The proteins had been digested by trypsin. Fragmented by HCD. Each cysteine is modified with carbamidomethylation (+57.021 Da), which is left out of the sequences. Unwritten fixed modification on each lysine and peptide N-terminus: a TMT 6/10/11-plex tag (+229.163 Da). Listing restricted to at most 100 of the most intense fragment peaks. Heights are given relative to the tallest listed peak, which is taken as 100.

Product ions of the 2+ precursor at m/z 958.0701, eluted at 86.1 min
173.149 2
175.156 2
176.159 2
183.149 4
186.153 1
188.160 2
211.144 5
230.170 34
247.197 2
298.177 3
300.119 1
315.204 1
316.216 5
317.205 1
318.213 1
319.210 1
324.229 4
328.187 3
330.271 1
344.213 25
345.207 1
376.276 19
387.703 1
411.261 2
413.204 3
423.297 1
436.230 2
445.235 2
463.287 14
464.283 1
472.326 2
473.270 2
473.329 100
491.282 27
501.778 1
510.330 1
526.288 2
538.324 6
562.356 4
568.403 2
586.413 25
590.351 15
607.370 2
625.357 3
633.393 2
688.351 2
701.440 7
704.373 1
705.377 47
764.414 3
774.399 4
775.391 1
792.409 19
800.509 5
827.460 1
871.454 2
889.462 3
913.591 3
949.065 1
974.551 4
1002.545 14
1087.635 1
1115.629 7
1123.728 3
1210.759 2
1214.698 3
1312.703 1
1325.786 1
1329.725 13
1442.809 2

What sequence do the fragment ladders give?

Precursor neutral mass is 1914.126 Da (m/z 958.0701, charge state 2+).

y series, read from the C-terminus, starting from water plus a proton (19.018):
y1 376.276: +357.258 = K(+229.16)
y2 473.329: +97.053 = P
y3 586.413: +113.084 = L/I
y4 701.440: +115.027 = D
y5 800.509: +99.069 = V
y6 913.591: +113.082 = L/I
y8 1123.728: +210.137 = tentatively L/I + P, order unknown
y9 1210.759: +87.031 = S
y10 1325.786: +115.027 = D
Beyond the last y ion, up to the whole peptide (MH+): 589.35 = an unread stretch

Reading the b ions from the N-terminus, with a proton (1.007) as the start:
b1 344.213: +343.206 = N with the terminal +229.16
b2 491.282: +147.069 = F
b3 590.351: +99.069 = V
b4 705.377: +115.026 = D
b5 792.409: +87.032 = S
b6 889.462: +97.053 = P
b7 1002.545: +113.083 = L/I
b8 1115.629: +113.084 = L/I
b9 1214.698: +99.069 = V
b10 1329.725: +115.027 = D
b11 1442.809: +113.084 = L/I
End of the b ladder to MH+ - H2O: 454.31 = tentatively K(+229.16) + P, order unknown

With a calculated mass of 1914.123 Da, NFVDSPIIVDIPK is the matched peptide. Telling L from I takes more than these masses.

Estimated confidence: 99%
Annotation: 183.149 [int. PI-CO], 211.144 [int. PI], 230.170 [tag ion], 298.177 [int. SPI], 300.119 [int. DSP], 316.216 [a1], 324.229 [int. PII], 328.187 [int. IVD], 344.213 [b1], 376.276 [y1], 411.261 [int. SPII], 413.204 [int. DSPI], 423.297 [int. PIIV], 463.287 [a2], 473.270 [b2-H2O], 473.329 [y2], 491.282 [b2], 538.324 [int. PIIVD], 562.356 [a3], 568.403 [y3-H2O], 586.413 [y3], 590.351 [b3], 688.351 [b4-NH3], 701.440 [y4], 705.377 [b4], 764.414 [a5], 774.399 [b5-H2O], 792.409 [b5], 800.509 [y5], 871.454 [b6-H2O], 889.462 [b6], 913.591 [y6], 949.065 [parent-H2O 2+], 974.551 [a7], 1002.545 [b7], 1087.635 [a8], 1115.629 [b8], 1123.728 [y8], 1210.759 [y9], 1214.698 [b9], 1312.703 [b10-NH3], 1325.786 [y10], 1329.725 [b10], 1442.809 [b11]